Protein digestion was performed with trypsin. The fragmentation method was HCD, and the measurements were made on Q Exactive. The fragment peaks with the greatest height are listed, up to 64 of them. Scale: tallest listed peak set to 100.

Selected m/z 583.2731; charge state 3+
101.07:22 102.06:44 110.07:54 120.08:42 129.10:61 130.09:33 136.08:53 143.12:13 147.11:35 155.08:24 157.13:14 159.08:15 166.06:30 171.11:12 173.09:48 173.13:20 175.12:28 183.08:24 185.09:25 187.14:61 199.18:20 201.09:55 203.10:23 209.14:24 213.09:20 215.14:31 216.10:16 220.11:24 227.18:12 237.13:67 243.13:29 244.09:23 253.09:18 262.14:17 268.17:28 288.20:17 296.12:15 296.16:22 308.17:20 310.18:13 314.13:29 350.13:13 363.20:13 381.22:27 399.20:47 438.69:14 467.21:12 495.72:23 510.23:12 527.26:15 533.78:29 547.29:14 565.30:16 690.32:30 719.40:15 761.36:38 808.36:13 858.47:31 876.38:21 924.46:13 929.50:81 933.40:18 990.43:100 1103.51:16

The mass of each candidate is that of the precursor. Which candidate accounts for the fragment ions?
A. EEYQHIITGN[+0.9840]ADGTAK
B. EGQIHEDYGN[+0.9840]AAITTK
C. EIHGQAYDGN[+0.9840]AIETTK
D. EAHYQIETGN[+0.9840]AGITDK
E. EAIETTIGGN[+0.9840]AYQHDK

E, that is, EAIETTIGGN[+0.9840]AYQHDK. Matching the b and y ions to the spectrum gives 1 for A, 2 for B, 2 for C, 3 for D and 14 for E.

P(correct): 99%
What each peak is: 101.07 [Q immonium], 102.06 [a_1], 110.07 [H immonium], 129.10 [y_1-H2O], 130.09 [y_1-NH3], 136.08 [Y immonium], 143.12 [internal IG-CO], 147.11 [y_1], 171.11 [internal IG], 173.09 [a_2], 183.08 [b_2-H2O], 185.09 [internal TT-H2O], 187.14 [internal TI-CO], 201.09 [b_2], 203.10 [internal TT], 215.14 [internal TI], 243.13 [internal IE], 244.09 [internal GN[+0.9840]A], 253.09 [internal HD], 262.14 [y_2], 296.16 [b_3-H2O], 350.13 [internal N[+0.9840]AY], 399.20 [y_3], 438.69 [y_7++], 467.21 [y_8++], 495.72 [y_9++], 510.23 [y_4-NH3], 527.26 [y_4], 690.32 [y_5], 761.36 [y_6], 876.38 [y_7], 933.40 [y_8], 990.43 [y_9], 1103.51 [y_10]